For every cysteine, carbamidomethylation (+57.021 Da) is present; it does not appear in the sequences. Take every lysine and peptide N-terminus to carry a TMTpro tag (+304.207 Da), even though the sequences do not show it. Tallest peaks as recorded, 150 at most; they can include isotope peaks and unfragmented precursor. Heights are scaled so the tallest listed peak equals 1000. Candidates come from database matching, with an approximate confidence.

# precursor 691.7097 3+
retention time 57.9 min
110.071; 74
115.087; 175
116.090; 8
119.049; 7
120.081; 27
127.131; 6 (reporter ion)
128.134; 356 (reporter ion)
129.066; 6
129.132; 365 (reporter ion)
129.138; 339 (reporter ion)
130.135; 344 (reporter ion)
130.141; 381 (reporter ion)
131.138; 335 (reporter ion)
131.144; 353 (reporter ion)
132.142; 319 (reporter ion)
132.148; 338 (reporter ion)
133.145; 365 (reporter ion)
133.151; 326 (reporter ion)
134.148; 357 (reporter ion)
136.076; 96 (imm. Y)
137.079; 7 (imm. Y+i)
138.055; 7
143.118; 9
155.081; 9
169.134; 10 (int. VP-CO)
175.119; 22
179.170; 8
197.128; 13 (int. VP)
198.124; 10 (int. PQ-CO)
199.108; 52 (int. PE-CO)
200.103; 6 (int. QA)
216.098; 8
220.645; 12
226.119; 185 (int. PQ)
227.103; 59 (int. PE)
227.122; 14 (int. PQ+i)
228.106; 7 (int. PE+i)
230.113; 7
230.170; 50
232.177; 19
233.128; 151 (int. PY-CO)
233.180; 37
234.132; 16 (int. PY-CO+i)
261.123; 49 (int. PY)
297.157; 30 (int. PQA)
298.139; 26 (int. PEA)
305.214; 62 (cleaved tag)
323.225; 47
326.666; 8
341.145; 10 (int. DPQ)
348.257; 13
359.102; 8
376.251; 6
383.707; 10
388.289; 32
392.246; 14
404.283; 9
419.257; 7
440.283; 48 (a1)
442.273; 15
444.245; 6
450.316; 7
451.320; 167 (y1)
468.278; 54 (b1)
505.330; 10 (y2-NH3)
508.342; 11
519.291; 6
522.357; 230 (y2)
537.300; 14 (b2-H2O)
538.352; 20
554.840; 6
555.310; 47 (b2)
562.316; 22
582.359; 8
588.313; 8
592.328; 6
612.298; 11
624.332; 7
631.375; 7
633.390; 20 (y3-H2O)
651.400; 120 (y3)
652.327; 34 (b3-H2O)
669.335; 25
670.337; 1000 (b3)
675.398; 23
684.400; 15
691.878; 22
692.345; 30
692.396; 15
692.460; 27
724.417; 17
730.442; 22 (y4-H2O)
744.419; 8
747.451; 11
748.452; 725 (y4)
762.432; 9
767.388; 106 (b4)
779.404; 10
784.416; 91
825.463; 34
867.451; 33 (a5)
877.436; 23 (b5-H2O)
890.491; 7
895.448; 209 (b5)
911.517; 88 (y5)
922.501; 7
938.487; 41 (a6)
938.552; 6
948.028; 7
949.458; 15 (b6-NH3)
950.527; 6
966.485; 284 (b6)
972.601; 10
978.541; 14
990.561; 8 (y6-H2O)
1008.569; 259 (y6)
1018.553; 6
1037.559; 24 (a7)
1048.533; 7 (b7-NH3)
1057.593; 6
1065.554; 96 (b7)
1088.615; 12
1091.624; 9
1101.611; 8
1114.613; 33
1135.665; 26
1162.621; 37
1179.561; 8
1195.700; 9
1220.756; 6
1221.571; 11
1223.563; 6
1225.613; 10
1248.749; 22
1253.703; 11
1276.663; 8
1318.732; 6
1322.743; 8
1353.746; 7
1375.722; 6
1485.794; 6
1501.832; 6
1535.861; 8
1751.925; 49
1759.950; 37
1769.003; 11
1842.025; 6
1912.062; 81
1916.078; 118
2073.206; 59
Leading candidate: YSDPQAVPYPEAK [very strong, 99%]
Modifications: only the fixed ones
Chemical formula: C83[13C]14H147N17[15N]4O28
Theoretical neutral mass: 2072.1076 Da
Precursor error: -0.1 ppm
Matched intensity: 83%
From protein: Heat shock protein 105 kDa (Hsph1, Q66HA8)
Organism: Rattus norvegicus
Measured neutral mass: 2072.107 Da
Specificity: one end was not made by the enzyme
Residues whose order the peaks leave open: none

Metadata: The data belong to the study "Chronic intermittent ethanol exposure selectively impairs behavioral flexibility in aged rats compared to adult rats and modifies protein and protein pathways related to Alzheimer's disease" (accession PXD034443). The sample derives from Rattus norvegicus. The proteins underwent trypsin digestion. The mass spectrometer was Q Exactive HF.